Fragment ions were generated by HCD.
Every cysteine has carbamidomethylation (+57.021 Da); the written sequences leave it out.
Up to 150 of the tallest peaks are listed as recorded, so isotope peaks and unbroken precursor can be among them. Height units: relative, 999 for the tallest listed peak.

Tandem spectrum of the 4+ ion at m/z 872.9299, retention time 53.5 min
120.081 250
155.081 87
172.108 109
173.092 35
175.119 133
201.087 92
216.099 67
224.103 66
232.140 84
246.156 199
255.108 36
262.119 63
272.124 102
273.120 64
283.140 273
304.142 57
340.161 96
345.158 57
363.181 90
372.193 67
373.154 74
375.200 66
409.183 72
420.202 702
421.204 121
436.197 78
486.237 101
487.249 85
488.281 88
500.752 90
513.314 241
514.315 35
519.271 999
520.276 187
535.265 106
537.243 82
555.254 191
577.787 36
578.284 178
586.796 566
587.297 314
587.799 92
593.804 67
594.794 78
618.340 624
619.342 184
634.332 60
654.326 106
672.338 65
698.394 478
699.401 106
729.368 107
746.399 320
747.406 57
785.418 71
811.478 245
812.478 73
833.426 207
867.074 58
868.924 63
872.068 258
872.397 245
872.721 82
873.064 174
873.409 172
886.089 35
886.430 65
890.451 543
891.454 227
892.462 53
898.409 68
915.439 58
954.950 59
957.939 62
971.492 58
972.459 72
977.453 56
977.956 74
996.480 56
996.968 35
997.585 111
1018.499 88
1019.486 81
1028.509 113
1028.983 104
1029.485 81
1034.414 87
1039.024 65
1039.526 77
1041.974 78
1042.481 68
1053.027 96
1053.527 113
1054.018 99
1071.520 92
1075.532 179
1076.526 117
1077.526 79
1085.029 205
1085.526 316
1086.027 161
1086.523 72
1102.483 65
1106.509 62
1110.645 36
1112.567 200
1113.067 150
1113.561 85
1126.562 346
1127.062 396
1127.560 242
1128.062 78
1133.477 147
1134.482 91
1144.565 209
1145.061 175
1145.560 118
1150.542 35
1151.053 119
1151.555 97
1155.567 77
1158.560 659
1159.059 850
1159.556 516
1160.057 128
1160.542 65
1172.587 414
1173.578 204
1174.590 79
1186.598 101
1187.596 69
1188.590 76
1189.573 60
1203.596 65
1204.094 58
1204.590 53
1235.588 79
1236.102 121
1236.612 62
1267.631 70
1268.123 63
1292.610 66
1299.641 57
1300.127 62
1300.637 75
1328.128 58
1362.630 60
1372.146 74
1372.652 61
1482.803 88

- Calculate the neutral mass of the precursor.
  Neutral mass: 3487.690 Da; formula: (m/z − 1.00728) × 4.

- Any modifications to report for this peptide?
  Yes, report oxidation on M11.

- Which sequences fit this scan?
  1. EAPWAATERRM(ox)PGQCSVLLFPGQGSQVVGMGR: 0.99

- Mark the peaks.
  y1 175.119, y2 232.140, y3 363.181, y4 420.202, y5 519.271, y6 618.340, y7 746.399, y8 833.426, y9 890.451, y10 1018.499, y11 1075.532, y12 1172.587, y12^2+ 586.796, y20^2+ 1039.024, b2 201.087, b5 555.254, b17^2+ 972.459, b18^2+ 1028.983, b19^2+ 1085.526, b23^2+ 1300.127, b24^3+ 886.089, b25^2+ 1372.146, y7-NH3 729.368, y10-H2O^2+ 500.752, y12-NH3 1155.567, y12-H2O^2+ 577.787, y12-NH3^2+ 578.284, b5-H2O 537.243, b20-NH3^2+ 1150.542, a2 173.092, PG internal 155.081, SQ internal 216.099, QGS-H2O internal 255.108, QGS internal 273.120, PGQ internal 283.140, RM(ox) internal 304.142, PGQG internal 340.161, VGMG internal 345.158, imm. F 120.081, y4 iso1 421.204, y5 iso1 520.276, y12^2+ iso1 587.297, y12^2+ iso2 587.799, y6 iso1 619.342, y7 iso1 747.406, b24^3+ iso1 886.430, y9 iso1 891.454, y9 iso2 892.462, b18^2+ iso1 1029.485, y20^2+ iso1 1039.526, y11 iso1 1076.526, y11 iso2 1077.526, b19^2+ iso1 1086.027, b19^2+ iso2 1086.523, b23^2+ iso1 1300.637, b25^2+ iso1 1372.652

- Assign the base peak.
  The peak at m/z 519.271 is the ion y5, which here means the last 5 residues (VGMGR), charge 1+.